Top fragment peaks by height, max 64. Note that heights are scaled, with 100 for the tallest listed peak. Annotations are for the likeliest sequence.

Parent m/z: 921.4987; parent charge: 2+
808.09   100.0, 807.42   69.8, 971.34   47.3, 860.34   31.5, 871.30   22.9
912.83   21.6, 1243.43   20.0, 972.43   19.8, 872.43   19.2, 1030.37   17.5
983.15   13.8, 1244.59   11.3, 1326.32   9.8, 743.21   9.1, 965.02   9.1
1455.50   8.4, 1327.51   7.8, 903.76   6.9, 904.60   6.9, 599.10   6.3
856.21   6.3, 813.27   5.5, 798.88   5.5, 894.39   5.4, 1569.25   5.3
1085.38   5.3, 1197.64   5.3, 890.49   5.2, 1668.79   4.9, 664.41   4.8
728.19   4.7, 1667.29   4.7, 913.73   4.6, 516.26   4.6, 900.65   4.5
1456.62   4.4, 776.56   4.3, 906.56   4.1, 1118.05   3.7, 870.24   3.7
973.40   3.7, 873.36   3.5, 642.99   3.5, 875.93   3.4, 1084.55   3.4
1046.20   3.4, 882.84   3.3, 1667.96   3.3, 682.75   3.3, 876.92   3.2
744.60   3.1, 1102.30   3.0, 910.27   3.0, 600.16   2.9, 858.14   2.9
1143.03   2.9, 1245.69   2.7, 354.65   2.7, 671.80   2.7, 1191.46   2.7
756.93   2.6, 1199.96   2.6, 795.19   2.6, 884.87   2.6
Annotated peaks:
- 516.26: y4
- 871.30: y7
- 1243.43: y10
- 807.42: y13++
- 856.21: b7
- 971.34: b8
- 1326.32: b11
- 1455.50: b12
- 972.43: b8 13C
- 1244.59: y10 13C
- 1327.51: b11 13C
- 1456.62: b12 13C
Candidate peptides:
1. LDLTRPC(+57.02)DLLEEIVR [very strong, 99%]
Theoretical neutral mass: 1840.9717 Da | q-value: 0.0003 | Source protein: Phenylalanine--tRNA ligase beta subunit (pheT, B2UP38) | Protein positions: 484-498 | Neutral mass: 1840.983 Da

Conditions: Sample from Akkermansia muciniphila ATCC BAA-835. Conditions of this sample: strain: Muc T (ATCC BAA-835); material: cells; genotype: wild type; medium: basal medium with 0.5% purified mucin; time: 15 h. Protein digestion was performed with trypsin. How were the spectra acquired? On LTQ Orbitrap, using CID. Fragment tolerance: 0.5 m/z.